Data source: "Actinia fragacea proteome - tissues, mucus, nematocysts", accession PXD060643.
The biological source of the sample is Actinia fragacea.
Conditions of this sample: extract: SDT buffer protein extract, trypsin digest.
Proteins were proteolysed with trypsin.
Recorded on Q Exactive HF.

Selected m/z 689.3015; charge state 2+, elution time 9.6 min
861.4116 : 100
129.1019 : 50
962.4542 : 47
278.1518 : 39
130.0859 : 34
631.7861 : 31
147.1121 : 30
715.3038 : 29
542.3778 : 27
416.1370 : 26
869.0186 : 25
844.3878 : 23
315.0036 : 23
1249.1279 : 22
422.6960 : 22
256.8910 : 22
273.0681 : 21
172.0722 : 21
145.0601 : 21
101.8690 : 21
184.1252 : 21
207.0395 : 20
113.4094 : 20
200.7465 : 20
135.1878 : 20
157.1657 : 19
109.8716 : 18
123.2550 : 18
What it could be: {"DGNETPNKDEMK": "90%"}
Chemical formula: C54H88N16O24S | Share of listed intensity explained: 60% | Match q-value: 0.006 | Protein: Uncharacterized protein LOC116297682 (LOC116297682, A0A6P8HZL6) | Location: 26-37 | Precursor neutral mass: 1376.588 Da | Stretches of unproven order: G2-E4, P6-E10
Assigned peaks:
y1-H2O 129.10
y1-NH3 130.09
a2 145.06
y1 147.11
internal-GN 172.07
y2 278.15
b4 416.14
y7-NH3++ 422.70
y11++ 631.79
internal-PNKDEM 715.30
y7-NH3 844.39
y7 861.41
y8 962.45